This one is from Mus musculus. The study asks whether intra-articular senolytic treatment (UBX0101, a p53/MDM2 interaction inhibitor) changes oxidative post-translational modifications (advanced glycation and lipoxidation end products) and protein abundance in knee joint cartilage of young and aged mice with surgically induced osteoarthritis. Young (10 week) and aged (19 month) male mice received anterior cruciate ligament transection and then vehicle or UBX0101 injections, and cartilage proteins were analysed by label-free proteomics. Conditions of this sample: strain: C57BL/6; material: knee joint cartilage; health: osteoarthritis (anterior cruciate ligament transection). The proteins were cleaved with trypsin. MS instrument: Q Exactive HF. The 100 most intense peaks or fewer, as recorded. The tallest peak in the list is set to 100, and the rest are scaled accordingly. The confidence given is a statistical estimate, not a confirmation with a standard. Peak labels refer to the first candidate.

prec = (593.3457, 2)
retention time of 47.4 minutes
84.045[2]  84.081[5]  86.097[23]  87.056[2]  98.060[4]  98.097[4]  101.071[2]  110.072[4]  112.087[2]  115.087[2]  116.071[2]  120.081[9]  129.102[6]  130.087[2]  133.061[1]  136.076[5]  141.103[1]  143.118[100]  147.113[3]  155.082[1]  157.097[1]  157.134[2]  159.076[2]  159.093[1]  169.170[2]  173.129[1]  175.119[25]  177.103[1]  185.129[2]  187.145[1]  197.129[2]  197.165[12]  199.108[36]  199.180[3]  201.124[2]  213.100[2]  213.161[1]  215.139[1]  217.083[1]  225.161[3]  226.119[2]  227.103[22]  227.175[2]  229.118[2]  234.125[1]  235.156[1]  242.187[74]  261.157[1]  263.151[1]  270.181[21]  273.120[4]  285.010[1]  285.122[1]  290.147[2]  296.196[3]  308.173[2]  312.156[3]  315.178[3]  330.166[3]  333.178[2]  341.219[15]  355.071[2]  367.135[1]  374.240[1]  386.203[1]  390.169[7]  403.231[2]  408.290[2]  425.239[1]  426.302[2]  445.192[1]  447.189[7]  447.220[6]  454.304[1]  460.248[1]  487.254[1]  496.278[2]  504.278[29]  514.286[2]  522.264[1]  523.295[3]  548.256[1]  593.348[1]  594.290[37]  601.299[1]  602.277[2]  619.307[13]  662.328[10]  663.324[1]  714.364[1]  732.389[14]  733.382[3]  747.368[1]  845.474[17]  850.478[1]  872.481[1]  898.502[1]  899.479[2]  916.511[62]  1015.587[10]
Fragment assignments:
175.119	y1 +R
290.147	y2 +D
403.231	y3 +L
504.278	y4 +T
619.307	y5 +D
732.389	y6 +L
845.474	y7 +L
916.511	y8 +A
1015.587	y9 +V
270.181	b2 +[+57.0215]-LV
341.219	b3 +A
454.304	b4 +L
273.120	y2-17
386.203	y3-17
487.254	y4-17
601.299	y5-18
602.277	y5-17
898.502	y8-18
899.479	y8-17
143.118	a1
242.187	a2
593.348	p^2+
157.134	internal-AL-28
185.129	internal-AL
187.145	internal-TL-28
197.129	internal-TL-18
199.180	internal-LL-28
201.124	internal-LD-28
215.139	internal-TL
217.083	internal-DT
227.175	internal-LL
229.118	internal-LD
312.156	internal-LDT-18
330.166	internal-LDT
445.192	internal-DTLD
86.097	imm. L/I
112.087	imm. R-17
Suggested sequence: [+57.0215]-LVALLDTLDR
Estimated confidence: fairly confident
Modifications: carbamidomethylation on the N-terminus | Formula: C52H92N14O17 | Theoretical neutral mass: 1184.6765 Da | Cleavages seen: 9 of 9 | Taxon: Mus musculus | Precursor neutral mass: 1184.677 Da